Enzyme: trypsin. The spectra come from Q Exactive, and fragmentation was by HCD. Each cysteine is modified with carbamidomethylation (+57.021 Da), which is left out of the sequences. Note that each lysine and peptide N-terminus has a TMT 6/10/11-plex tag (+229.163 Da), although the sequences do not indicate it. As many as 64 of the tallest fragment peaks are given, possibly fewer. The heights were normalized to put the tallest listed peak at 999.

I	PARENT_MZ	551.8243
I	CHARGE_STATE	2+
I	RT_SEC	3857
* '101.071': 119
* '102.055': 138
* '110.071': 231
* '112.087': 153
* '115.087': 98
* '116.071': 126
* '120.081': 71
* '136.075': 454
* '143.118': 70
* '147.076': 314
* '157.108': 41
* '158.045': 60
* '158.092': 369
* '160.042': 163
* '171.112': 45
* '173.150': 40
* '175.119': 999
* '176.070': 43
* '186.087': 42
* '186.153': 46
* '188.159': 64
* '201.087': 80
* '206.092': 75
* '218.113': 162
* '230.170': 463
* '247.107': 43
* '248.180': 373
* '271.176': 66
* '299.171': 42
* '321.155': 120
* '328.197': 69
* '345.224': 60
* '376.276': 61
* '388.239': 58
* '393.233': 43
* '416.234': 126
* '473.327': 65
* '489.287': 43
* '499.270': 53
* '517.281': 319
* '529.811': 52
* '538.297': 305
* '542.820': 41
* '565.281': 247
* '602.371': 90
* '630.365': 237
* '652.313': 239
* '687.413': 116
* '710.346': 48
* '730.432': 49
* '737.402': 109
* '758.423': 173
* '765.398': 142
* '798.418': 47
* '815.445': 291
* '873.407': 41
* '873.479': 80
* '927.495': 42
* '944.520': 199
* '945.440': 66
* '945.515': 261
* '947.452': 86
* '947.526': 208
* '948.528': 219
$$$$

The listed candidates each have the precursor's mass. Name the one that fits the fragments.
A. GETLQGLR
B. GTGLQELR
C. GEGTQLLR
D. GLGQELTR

Which one? A, GETLQGLR.

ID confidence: 0.99
Ions assigned: 101.071 [immonium Q]; 102.055 [immonium E]; 112.087 [immonium R-NH3]; 157.108 [y1-H2O]; 158.092 [y1-NH3]; 175.119 [y1]; 230.170 [intact tag]; 271.176 [y2-NH3]; 299.171 [internal LQG]; 328.197 [y3-NH3]; 345.224 [y3]; 388.239 [a2]; 416.234 [b2]; 489.287 [a3]; 499.270 [b3-H2O]; 517.281 [b3]; 542.820 [precursor-H2O++]; 602.371 [a4]; 630.365 [b4]; 687.413 [y6]; 730.432 [a5]; 758.423 [b5]; 798.418 [b6-NH3]; 815.445 [b6]